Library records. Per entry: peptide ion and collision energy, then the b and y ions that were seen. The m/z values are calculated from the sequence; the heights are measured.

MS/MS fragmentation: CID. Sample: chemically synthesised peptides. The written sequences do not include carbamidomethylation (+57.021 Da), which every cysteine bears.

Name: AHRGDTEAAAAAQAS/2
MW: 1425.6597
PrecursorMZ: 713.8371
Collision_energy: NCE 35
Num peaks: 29
305.1456 2 y3
365.2044 1 b3
376.1827 1 y4
419.6937 1 b8²⁺
422.2259 1 b4
447.2198 1 y5
455.2123 1 b9²⁺
490.7309 8 b10²⁺
518.2569 3 y6
526.2494 17 b11²⁺
537.2528 2 b5
561.7679 24 b12²⁺
589.2940 1 y7
609.7891 1 y13²⁺
625.7972 45 b13²⁺
638.3005 2 b6
660.3311 4 y8
661.3158 100 b14²⁺
678.3185 2 y14²⁺
767.3431 3 b7
789.3737 1 y9
838.3802 4 b8
890.4214 1 y10
909.4173 8 b9
980.4544 12 b10
1051.4916 13 b11
1122.5287 14 b12
1218.5709 1 y13
1250.5873 1 b13

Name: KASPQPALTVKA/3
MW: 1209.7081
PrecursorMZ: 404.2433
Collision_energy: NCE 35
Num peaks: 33
144.0893 1 b3²⁺
159.1128 2 y3²⁺
192.6157 1 b4²⁺
200.1394 7 b2
209.6366 2 y4²⁺
218.1499 3 y2
256.6450 70 b5²⁺
266.1787 9 y5²⁺
287.1714 19 b3
301.6972 1 y6²⁺
305.1714 36 b6²⁺
317.2183 12 y3
340.6899 100 b7²⁺
350.2236 46 y7²⁺
384.2242 20 b4
397.2320 23 b8²⁺
418.2660 28 y4
447.7558 7 b9²⁺
462.7793 5 y9²⁺
497.2900 9 b10²⁺
506.2953 9 y10²⁺
512.2827 52 b5
531.3501 36 y5
541.8138 5 y11²⁺
602.3872 3 y6
609.3355 2 b6
680.3726 8 b7
699.4399 35 y7
793.4567 1 b8
827.4985 1 y8
894.5043 1 b9
924.5513 1 y9
993.5728 1 b10

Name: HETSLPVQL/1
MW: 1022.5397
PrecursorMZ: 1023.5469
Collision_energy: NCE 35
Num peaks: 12
359.2289 1 y3
368.1565 7 b3
455.1885 4 b4
456.2816 53 y4
568.2725 100 b5
569.3657 19 y5
656.3978 4 y6
665.3253 3 b6
757.4454 11 y7
764.3937 44 b7
886.4880 1 y8
892.4523 74 b8

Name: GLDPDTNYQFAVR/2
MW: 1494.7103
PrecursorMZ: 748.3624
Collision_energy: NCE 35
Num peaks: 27
274.1874 2 y2
286.1397 2 b3
345.2245 3 y3
383.1925 1 b4
392.2110 1 y6²⁺
449.2325 1 y7²⁺
492.2929 7 y4
498.2195 1 b5
499.7563 1 y8²⁺
557.2698 1 y9²⁺
599.2672 3 b6
605.7962 100 y10²⁺
620.3515 7 y5
663.3097 37 y11²⁺
713.3101 3 b7
719.8517 1 y12²⁺
783.4148 8 y6
876.3734 3 b8
897.4577 7 y7
998.5054 5 y8
1004.4319 4 b9
1113.5323 3 y9
1151.5004 4 b10
1210.5851 12 y10
1222.5375 2 b11
1321.6060 5 b12
1325.6121 2 y11

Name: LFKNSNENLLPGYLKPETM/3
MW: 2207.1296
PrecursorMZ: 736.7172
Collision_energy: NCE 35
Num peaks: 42
251.1060 1 y2
252.1525 1 b4²⁺
261.1598 1 b2
352.6899 1 b6²⁺
380.1486 1 y3
389.2547 1 b3
417.2112 1 b7²⁺
441.2255 1 y7²⁺
474.2327 1 b8²⁺
477.2014 6 y4
503.2976 1 b4
518.2626 100 y9²⁺
530.7747 9 b9²⁺
574.8046 8 y10²⁺
587.3168 36 b10²⁺
590.3297 1 b5
605.2963 7 y5
631.3467 2 y11²⁺
664.3539 2 b12²⁺
688.3682 2 y12²⁺
704.3726 6 b6
718.3804 8 y6
745.8856 1 b13²⁺
802.4276 5 b14²⁺
833.4152 2 b7
853.4269 1 y15²⁺
866.4750 7 b15²⁺
881.4437 9 y7
910.4484 1 y16²⁺
938.4652 6 y8
947.4581 3 b8
974.4958 4 y17²⁺
979.5227 5 b17²⁺
1030.0466 5 b18²⁺
1035.5179 82 y9
1060.5422 6 b9
1148.6021 2 y10
1173.6262 36 b10
1261.6860 1 y11
1327.7004 1 b12
1490.7638 1 b13
1603.8479 1 b14

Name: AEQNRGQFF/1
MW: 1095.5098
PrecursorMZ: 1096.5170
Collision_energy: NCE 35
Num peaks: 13
313.1547 1 y2
329.1456 2 b3
441.2133 1 y3
443.1885 3 b4
498.2347 1 y4
599.2896 31 b5
654.3358 9 y5
656.3110 9 b6
768.3787 10 y6
784.3696 12 b7
896.4373 100 y7
931.4380 35 b8
1025.4799 2 y8

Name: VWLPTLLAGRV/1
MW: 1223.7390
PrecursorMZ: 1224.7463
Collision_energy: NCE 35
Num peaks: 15
399.2391 1 b3
402.2459 1 y4
496.2918 1 b4
515.3300 1 y5
597.3395 1 b5
628.4141 1 y6
710.4236 4 b6
729.4617 1 y7
823.5076 3 b7
826.5145 4 y8
894.5447 2 b8
939.5986 2 y9
951.5662 1 b9
1107.6674 15 b10
1125.6779 100 y10

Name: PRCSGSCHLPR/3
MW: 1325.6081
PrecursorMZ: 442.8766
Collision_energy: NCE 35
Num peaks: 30
175.1190 18 y1
193.1315 1 y3²⁺
207.5995 2 b3²⁺
251.1156 9 b4²⁺
254.1611 12 b2
261.6610 36 y4²⁺
272.1717 69 y2
279.6263 5 b5²⁺
323.1423 11 b6²⁺
341.6763 14 y5²⁺
385.1923 100 y6²⁺
385.2558 100 y3
403.1576 19 b7²⁺
414.1918 24 b3
471.6871 43 b8²⁺
501.2238 6 b4
522.3147 75 y4
528.2291 54 b9²⁺
537.2344 14 y9²⁺
558.2453 19 b5
576.7555 25 b10²⁺
615.2850 9 y10²⁺
645.2773 15 b6
682.3453 11 y5
769.3774 2 y6
805.3080 7 b7
826.3988 2 y7
913.4308 1 y8
942.3669 2 b8
1055.4509 1 b9

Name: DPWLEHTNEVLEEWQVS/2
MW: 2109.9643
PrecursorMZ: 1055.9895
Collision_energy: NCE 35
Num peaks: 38
333.1768 1 y3
399.1663 1 b3
497.2249 1 b8²⁺
512.2504 1 b4
519.2562 2 y4
561.7462 1 b9²⁺
611.2804 1 b10²⁺
641.2930 1 b5
648.2988 1 y5
667.8224 1 b11²⁺
732.3437 1 b12²⁺
777.3414 2 y6
778.3519 1 b6
796.8650 9 b13²⁺
800.3679 1 y13²⁺
856.9099 1 y14²⁺
879.3995 1 b7
889.9047 16 b14²⁺
890.4254 16 y7
953.9340 34 b15²⁺
989.4938 7 y8
993.4424 2 b8
998.4760 2 y16²⁺
1003.4681 100 b16²⁺
1118.5364 1 y9
1122.4851 6 b9
1221.5535 18 b10
1232.5793 1 y10
1333.6271 1 y11
1334.6376 17 b11
1463.6802 12 b12
1470.6859 1 y12
1592.7228 11 b13
1599.7285 1 y13
1712.8126 1 y14
1778.8020 6 b14
1898.8920 1 y15
1906.8606 1 b15

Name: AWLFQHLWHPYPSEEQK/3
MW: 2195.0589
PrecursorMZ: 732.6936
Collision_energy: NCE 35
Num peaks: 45
258.1237 17 b2
267.1319 1 y4²⁺
275.1714 3 y2
310.6479 1 y5²⁺
359.1743 3 y6²⁺
371.2078 8 b3
392.2005 1 b6²⁺
404.2140 2 y3
440.7060 1 y7²⁺
489.2324 13 y8²⁺
518.2762 5 b4
533.2566 2 y4
541.7822 2 b8²⁺
557.7618 11 y9²⁺
610.3116 35 b9²⁺
620.2886 4 y5
646.3348 4 b5
650.8015 14 y10²⁺
658.8380 4 b10²⁺
707.3435 9 y11²⁺
717.3414 47 y6
740.3697 4 b11²⁺
775.8730 30 y12²⁺
783.3937 8 b6
788.8961 3 b12²⁺
832.4120 7 b13²⁺
839.9023 13 y13²⁺
880.4047 5 y7
896.4777 21 b7
896.9333 21 b14²⁺
913.4365 92 y14²⁺
961.4547 47 b15²⁺
969.9785 100 y15²⁺
977.4575 42 y8
1025.4839 15 b16²⁺
1082.5570 14 b8
1114.5164 6 y9
1219.6160 17 b9
1300.5957 3 y10
1316.6687 1 b10
1413.6797 1 y11
1479.7321 2 b11
1550.7386 1 y12
1678.7972 1 y13
1792.8595 1 b14

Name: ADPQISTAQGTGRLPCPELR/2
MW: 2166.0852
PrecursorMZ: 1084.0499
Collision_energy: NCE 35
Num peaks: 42
412.1827 9 b4
417.2456 1 y3
514.2984 28 y4
525.2667 7 b5
599.8217 2 y10²⁺
612.2988 5 b6
628.3324 6 y11²⁺
642.3206 3 b13²⁺
674.3290 4 y5
692.3617 4 y12²⁺
713.3464 12 b7
727.8802 25 y13²⁺
747.3890 12 b15²⁺
771.3818 100 y6
778.4041 12 y14²⁺
784.3835 6 b8
821.9201 17 y15²⁺
827.4043 5 b16²⁺
884.4658 44 y7
912.4421 26 b9
940.4520 5 b18²⁺
942.4915 9 y17²⁺
969.4636 77 b10
996.9940 12 b19²⁺
1040.5670 35 y8
1048.5312 25 y19²⁺
1070.5112 3 b11
1097.5884 27 y9
1198.6361 9 y10
1255.6576 7 y11
1283.6339 16 b13
1383.7162 2 y12
1396.7179 27 b14
1454.7533 1 y13
1493.7706 18 b15
1555.8009 4 y14
1642.8330 3 y15
1653.8013 7 b16
1750.8541 1 b17
1879.8967 33 b18
1883.9756 2 y17
1992.9807 13 b19

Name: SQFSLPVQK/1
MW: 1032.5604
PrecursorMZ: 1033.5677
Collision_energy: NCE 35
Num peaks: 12
363.1663 2 b3
374.2398 1 y3
450.1983 1 b4
471.2926 100 y4
563.2824 4 b5
584.3766 8 y5
660.3351 1 b6
671.4086 10 y6
759.4036 3 b7
818.4771 14 y7
887.4622 3 b8
946.5356 1 y8

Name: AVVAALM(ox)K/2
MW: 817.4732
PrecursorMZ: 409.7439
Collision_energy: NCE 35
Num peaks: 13
147.1128 2 y1
171.1128 29 b2
270.1812 13 b3
294.1482 2 y2
324.6911 29 y6²⁺
341.2183 7 b4
374.2253 2 y7²⁺
478.2694 13 y4
525.3395 1 b6
549.3065 31 y5
648.3749 100 y6
672.3749 4 b7
747.4433 1 y7

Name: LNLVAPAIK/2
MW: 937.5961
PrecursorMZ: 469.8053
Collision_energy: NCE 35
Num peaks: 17
147.1128 1 y1
228.1343 70 b2
260.1969 1 y2
331.2340 1 y3
341.2183 55 b3
356.2418 8 y7²⁺
413.2633 6 y8²⁺
428.2867 17 y4
440.2867 27 b4
499.3239 91 y5
511.3239 7 b5
598.3923 100 y6
608.3766 1 b6
679.4138 1 b7
711.4763 96 y7
792.4978 4 b8
825.5193 5 y8